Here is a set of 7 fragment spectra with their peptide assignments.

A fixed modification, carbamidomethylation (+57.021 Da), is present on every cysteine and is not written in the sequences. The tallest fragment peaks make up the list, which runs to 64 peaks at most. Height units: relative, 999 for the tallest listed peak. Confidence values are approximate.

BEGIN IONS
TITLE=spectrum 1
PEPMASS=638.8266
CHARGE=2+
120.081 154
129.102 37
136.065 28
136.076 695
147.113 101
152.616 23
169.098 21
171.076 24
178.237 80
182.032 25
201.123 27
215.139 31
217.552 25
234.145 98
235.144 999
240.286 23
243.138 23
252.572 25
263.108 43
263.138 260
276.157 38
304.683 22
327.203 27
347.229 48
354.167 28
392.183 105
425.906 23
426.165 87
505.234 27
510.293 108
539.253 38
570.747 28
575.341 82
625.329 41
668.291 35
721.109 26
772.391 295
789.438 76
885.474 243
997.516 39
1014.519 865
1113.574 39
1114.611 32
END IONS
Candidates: {"YVELFDYLSK": "99%"}
Monoisotopic mass: 1275.6387 Da
Error: -0.0 ppm
Share of listed intensity explained: 84%
Bond coverage: 9 of 9
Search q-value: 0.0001
Protein's organism: Trichoplusia ni
Peak identities: [(120.081, "immonium F"), (129.102, "y1-H2O"), (136.076, "immonium Y"), (147.113, "y1"), (201.123, "internal LS"), (234.145, "y2"), (235.144, "a2"), (263.138, "b2"), (347.229, "y3"), (392.183, "b3"), (426.165, "internal FDY"), (505.234, "internal ELFD"), (510.293, "y4"), (539.253, "internal LFDY"), (625.329, "y5"), (772.391, "y6"), (885.474, "y7"), (1014.519, "y8"), (1113.574, "y9")]

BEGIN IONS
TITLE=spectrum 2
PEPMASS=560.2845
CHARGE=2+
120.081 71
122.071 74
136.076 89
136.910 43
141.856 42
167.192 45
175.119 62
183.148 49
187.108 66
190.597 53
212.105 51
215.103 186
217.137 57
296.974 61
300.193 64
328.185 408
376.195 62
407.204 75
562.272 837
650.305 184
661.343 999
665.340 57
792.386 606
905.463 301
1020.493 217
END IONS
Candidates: {"VDLMVWSNR": "99%"}
Monoisotopic mass: 1118.5543 Da
Error: +0.2 ppm
Share of listed intensity explained: 80%
Bond coverage: 7 of 8
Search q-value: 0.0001
Peak identities: [(175.119, "y1"), (187.108, "a2"), (215.103, "b2"), (300.193, "a3"), (328.185, "b3"), (376.195, "y3"), (562.272, "y4"), (661.343, "y5"), (792.386, "y6"), (905.463, "y7"), (1020.493, "y8")]

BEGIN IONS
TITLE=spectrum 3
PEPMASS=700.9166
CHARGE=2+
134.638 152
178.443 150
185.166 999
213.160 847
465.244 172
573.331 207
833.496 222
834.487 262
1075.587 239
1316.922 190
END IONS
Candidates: {"VILNQFINGVGVK": "90%"}
Monoisotopic mass: 1399.8187 Da
Error: -0.1 ppm
Share of listed intensity explained: 73%
Bond coverage: 4 of 12
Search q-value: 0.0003
Protein's organism: Trichoplusia ni
Peak identities: [(185.166, "a2"), (213.160, "b2"), (573.331, "y6"), (833.496, "y8"), (1075.587, "y10")]

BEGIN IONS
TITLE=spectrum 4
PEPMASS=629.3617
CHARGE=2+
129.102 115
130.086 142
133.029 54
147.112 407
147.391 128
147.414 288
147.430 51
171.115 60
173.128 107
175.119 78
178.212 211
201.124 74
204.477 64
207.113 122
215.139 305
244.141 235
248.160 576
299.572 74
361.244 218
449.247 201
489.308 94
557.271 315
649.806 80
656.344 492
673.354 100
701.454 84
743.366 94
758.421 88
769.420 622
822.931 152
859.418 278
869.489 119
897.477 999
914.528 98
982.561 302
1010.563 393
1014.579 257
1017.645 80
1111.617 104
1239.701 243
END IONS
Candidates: {"SRPTDVIQLTK": "99%"}
Monoisotopic mass: 1256.7089 Da
Error: -0.0 ppm
Share of listed intensity explained: 67%
Bond coverage: 7 of 10
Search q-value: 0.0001
Protein's organism: Trichoplusia ni
Peak identities: [(129.102, "y1-H2O"), (130.086, "y1-NH3"), (147.112, "y1"), (215.139, "internal LT"), (244.141, "b2"), (248.160, "y2"), (361.244, "y3"), (449.247, "b8++"), (489.308, "y4"), (557.271, "b5"), (656.344, "b6"), (701.454, "y6"), (769.420, "b7"), (869.489, "a8"), (897.477, "b8"), (1010.563, "b9"), (1014.579, "y9"), (1111.617, "b10")]

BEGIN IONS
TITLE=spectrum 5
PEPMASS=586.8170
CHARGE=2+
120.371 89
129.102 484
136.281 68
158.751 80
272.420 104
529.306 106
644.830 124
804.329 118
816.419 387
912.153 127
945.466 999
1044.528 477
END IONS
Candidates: {"KVESAEVASPR": "90%"}
Monoisotopic mass: 1171.6197 Da
Error: -0.2 ppm
Share of listed intensity explained: 62%
Bond coverage: 4 of 10
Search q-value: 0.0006
Peak identities: [(529.306, "y5"), (816.419, "y8"), (945.466, "y9"), (1044.528, "y10")]

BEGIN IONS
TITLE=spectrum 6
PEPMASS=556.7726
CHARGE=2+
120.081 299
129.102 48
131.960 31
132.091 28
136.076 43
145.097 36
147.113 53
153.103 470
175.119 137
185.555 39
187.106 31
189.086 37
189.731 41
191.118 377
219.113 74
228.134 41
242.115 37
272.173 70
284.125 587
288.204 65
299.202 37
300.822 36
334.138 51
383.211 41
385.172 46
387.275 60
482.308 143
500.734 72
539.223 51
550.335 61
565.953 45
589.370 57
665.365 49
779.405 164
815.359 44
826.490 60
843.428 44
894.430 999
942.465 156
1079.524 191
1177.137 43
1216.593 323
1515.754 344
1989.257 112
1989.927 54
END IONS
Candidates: {"AFDNDYVLR": "99%"}
Monoisotopic mass: 1111.5298 Da
Error: +0.7 ppm
Share of listed intensity explained: 41%
Bond coverage: 7 of 8
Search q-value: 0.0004
Protein's organism: Trichoplusia ni
Peak identities: [(120.081, "immonium F"), (136.076, "immonium Y"), (175.119, "y1"), (191.118, "a2"), (219.113, "b2"), (288.204, "y2"), (334.138, "b3"), (387.275, "y3"), (550.335, "y4"), (665.365, "y5"), (779.405, "y6"), (894.430, "y7")]

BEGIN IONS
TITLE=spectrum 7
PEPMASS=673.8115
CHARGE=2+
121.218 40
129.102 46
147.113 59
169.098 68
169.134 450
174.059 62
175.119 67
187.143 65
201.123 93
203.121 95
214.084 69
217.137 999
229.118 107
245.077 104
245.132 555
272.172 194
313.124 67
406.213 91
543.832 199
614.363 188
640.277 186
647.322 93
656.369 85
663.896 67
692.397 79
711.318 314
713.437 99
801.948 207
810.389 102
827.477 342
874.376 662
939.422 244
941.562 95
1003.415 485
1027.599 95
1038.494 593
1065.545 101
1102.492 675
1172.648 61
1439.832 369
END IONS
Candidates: {"IMVEYASM(+15.99)CVK": "99%"}
Monoisotopic mass: 1345.6080 Da
Error: +0.3 ppm
Share of listed intensity explained: 61%
Bond coverage: 7 of 10
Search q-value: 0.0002
Peak identities: [(129.102, "y1-H2O"), (147.113, "y1"), (201.123, "internal VE-CO"), (217.137, "a2"), (229.118, "internal VE"), (245.132, "b2"), (406.213, "y3"), (640.277, "y5"), (647.322, "y6-CH4SO"), (711.318, "y6"), (874.376, "y7"), (939.422, "y8-CH4SO"), (1003.415, "y8"), (1038.494, "y9-CH4SO"), (1102.492, "y9")]

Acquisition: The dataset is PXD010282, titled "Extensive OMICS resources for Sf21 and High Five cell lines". Species listed for the study: Spodoptera frugiperda and Trichoplusia ni. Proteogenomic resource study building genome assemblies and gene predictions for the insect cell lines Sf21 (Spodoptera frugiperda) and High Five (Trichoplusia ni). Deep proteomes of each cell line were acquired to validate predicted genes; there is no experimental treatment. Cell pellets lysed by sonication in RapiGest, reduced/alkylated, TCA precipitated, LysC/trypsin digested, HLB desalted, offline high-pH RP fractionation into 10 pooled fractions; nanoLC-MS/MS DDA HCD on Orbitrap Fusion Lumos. The protease used was trypsin. Charge deconvolution was applied to those fragments whose charge was readable.